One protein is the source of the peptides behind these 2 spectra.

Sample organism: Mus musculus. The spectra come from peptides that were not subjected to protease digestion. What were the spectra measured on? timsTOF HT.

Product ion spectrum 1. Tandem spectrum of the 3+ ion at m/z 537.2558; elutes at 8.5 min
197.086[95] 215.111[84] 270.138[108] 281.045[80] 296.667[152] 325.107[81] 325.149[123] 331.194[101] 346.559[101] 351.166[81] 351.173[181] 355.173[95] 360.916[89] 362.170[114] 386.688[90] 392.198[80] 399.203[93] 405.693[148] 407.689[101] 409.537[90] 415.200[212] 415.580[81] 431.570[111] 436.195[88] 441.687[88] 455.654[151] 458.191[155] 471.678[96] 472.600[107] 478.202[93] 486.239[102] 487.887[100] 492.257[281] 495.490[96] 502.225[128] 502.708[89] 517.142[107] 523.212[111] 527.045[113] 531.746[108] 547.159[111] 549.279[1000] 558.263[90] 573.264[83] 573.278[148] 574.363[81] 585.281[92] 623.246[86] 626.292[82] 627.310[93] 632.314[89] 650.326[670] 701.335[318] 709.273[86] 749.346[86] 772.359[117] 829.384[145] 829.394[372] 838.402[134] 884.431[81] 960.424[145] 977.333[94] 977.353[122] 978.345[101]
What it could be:
1. SNRGASQAGMTGYGRP - 99%
Identified fragments:
197.086[95] [?] 215.111[84] [?] 270.138[108] [?] 281.045[80] [?] 296.667[152] [?] 325.107[81] [?] 325.149[123] [?] 331.194[101] [?] 346.559[101] [?] 351.166[81] [?] 351.173[181] [b7 2+] 355.173[95] [?] 360.916[89] [?] 362.170[114] [?] 386.688[90] [b8 2+] 392.198[80] [?] 399.203[93] [?] 405.693[148] [?] 407.689[101] [?] 409.537[90] [?] 415.200[212] [b4] 415.580[81] [?] 431.570[111] [?] 436.195[88] [?] 441.687[88] [?] 455.654[151] [?] 458.191[155] [?] 471.678[96] [?] 472.600[107] [?] 478.202[93] [?] 486.239[102] [b5] 487.887[100] [?] 492.257[281] [y4] 495.490[96] [?] 502.225[128] [?] 502.708[89] [?] 517.142[107] [?] 523.212[111] [?] 527.045[113] [?] 531.746[108] [?] 547.159[111] [?] 549.279[1000] [y5] 558.263[90] [?] 573.264[83] [?] 573.278[148] [b6] 574.363[81] [?] 585.281[92] [?] 623.246[86] [?] 626.292[82] [?] 627.310[93] [?] 632.314[89] [y6-H2O] 650.326[670] [y6] 701.335[318] [b7] 709.273[86] [?] 749.346[86] [?] 772.359[117] [b8] 829.384[145] [?] 829.394[372] [b9] 838.402[134] [y8] 884.431[81] [?] 960.424[145] [b10] 977.333[94] [?] 977.353[122] [?] 978.345[101] [?]

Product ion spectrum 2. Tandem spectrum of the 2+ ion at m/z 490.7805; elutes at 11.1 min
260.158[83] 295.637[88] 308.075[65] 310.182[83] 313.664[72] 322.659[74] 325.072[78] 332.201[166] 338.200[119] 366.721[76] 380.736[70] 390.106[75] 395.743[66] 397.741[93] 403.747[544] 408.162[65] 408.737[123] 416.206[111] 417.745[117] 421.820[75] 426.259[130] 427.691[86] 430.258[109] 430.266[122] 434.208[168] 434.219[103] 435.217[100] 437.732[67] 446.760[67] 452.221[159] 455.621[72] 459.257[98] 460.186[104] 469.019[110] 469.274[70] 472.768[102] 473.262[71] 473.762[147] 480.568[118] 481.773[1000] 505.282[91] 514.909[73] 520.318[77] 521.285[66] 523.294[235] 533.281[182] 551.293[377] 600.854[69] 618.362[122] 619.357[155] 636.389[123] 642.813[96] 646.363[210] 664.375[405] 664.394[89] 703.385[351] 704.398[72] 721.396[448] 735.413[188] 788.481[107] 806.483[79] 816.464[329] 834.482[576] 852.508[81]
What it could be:
1. EGKHVIGLQ - 99%
Identified fragments:
260.158[83] [y2] 295.637[88] [?] 308.075[65] [?] 310.182[83] [?] 313.664[72] [?] 322.659[74] [?] 325.072[78] [?] 332.201[166] [?] 338.200[119] [?] 366.721[76] [?] 380.736[70] [?] 390.106[75] [?] 395.743[66] [?] 397.741[93] [y7 2+] 403.747[544] [?] 408.162[65] [?] 408.737[123] [b8-H2O 2+] 416.206[111] [?] 417.745[117] [b8 2+] 421.820[75] [?] 426.259[130] [y8 2+] 427.691[86] [?] 430.258[109] [?] 430.266[122] [y4] 434.208[168] [?] 434.219[103] [b4-H2O] 435.217[100] [?] 437.732[67] [?] 446.760[67] [?] 452.221[159] [b4] 455.621[72] [?] 459.257[98] [?] 460.186[104] [?] 469.019[110] [?] 469.274[70] [?] 472.768[102] [?] 473.262[71] [?] 473.762[147] [?] 480.568[118] [?] 481.773[1000] [precursor-H2O 2+] 505.282[91] [?] 514.909[73] [?] 520.318[77] [?] 521.285[66] [?] 523.294[235] [a5] 533.281[182] [b5-H2O] 551.293[377] [b5] 600.854[69] [?] 618.362[122] [?] 619.357[155] [?] 636.389[123] [?] 642.813[96] [?] 646.363[210] [b6-H2O] 664.375[405] [b6] 664.394[89] [?] 703.385[351] [b7-H2O] 704.398[72] [?] 721.396[448] [b7] 735.413[188] [?] 788.481[107] [?] 806.483[79] [a8] 816.464[329] [b8-H2O] 834.482[576] [b8] 852.508[81] [?]

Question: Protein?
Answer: Transgelin (Tagln, P37804).

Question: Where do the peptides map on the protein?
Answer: EGKHVIGLQ (170-178), SNRGASQAGMTGYGRP (181-196).

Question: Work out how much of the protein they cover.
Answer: The peptides cover 25 of the 201 residues, i.e. 12%.